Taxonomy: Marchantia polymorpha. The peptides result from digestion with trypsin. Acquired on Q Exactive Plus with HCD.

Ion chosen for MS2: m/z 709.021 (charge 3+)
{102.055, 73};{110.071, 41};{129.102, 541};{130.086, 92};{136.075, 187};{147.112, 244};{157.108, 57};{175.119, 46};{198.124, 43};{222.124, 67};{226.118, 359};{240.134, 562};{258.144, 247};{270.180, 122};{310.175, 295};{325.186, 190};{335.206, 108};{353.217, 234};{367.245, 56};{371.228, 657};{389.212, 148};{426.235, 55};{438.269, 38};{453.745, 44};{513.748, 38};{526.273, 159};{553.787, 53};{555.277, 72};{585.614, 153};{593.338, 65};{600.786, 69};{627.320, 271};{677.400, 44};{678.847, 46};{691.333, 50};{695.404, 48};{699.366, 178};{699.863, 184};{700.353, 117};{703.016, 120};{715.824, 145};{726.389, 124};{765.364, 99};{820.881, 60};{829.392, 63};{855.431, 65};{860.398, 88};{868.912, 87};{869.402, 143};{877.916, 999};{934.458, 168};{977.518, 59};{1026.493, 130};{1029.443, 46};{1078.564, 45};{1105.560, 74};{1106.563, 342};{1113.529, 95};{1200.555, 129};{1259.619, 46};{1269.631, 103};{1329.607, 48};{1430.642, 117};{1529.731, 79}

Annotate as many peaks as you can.
y1 = 147.112 | y4 = 389.212 | y5 = 526.273 | y6 = 627.320 | y7 = 726.389 | y8 = 855.431 | y10 = 1026.493 | y10++ = 513.748 | y11 = 1113.529 | y12 = 1200.555 | y12++ = 600.786 | y13 = 1329.607 | y14 = 1430.642 | y14++ = 715.824 | y15 = 1529.731 | y15++ = 765.364 | y16++ = 829.392 | y17++ = 877.916 | y17+++ = 585.614 | y18++ = 934.458 | b2 = 258.144 | b3 = 371.228 | b6 = 695.404 | b16++ = 868.912 | y1-H2O = 129.102 | y1-NH3 = 130.086 | y16-NH3++ = 820.881 | y17-NH3++ = 869.402 | b2-H2O = 240.134 | b3-H2O = 353.217 | b6-H2O = 677.400 | b13-H2O++ = 691.333 | b16-NH3++ = 860.398 | a1 = 102.055 | p-H2O+++ = 703.016 | int PQ-CO = 198.124 | int PQ = 226.118 | int PQV = 325.186 | int PQVT = 426.235 | int LPQV = 438.269 | int PQVTE = 555.277 | Imm-H = 110.071

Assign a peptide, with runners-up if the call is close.
* EKLPQVTESSGNEVTHGNAK (confidence 0.99)